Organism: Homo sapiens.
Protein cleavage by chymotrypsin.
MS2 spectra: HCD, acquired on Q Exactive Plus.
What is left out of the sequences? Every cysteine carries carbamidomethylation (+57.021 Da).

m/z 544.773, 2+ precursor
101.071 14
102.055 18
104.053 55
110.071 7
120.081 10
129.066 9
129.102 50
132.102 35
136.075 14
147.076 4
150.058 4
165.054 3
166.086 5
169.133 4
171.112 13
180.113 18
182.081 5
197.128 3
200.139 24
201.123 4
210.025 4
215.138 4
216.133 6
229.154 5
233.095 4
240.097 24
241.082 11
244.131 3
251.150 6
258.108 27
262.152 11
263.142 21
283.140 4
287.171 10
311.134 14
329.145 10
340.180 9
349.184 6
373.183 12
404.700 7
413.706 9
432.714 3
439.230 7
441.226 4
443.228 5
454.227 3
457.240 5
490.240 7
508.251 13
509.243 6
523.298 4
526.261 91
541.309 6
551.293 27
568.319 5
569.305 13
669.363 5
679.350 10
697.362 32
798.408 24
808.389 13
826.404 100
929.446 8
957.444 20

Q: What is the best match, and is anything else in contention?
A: ESRPVQEML
Assignment confidence: 99%
Other possibilities: none in contention

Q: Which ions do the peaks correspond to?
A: 826.40 -> b7, 104.05 -> imm. M, 132.10 -> y1, 697.36 -> b6, 258.11 -> QE internal, 551.29 -> b5-H2O, 798.41 -> a7, 240.10 -> QE-H2O internal, 263.14 -> y2, 957.44 -> b8, 102.06 -> a1, 101.07 -> imm. Q, 808.39 -> b7-H2O, 569.31 -> b5, 373.18 -> b3, 679.35 -> b6-H2O, 413.71 -> b7^2, 340.18 -> b6-H2O^2, 929.45 -> a8, 404.70 -> b7-H2O^2, 349.18 -> b6^2, 541.31 -> a5, 669.36 -> a6, 169.13 -> PV-CO internal, 454.23 -> PVQE internal, 197.13 -> PV internal

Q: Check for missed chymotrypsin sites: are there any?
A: The peptide contains none.

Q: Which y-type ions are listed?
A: y1 and y2.

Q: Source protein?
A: Glycerol-3-phosphate dehydrogenase 1-like protein (GPD1L, Q8N335), residues 333 to 341.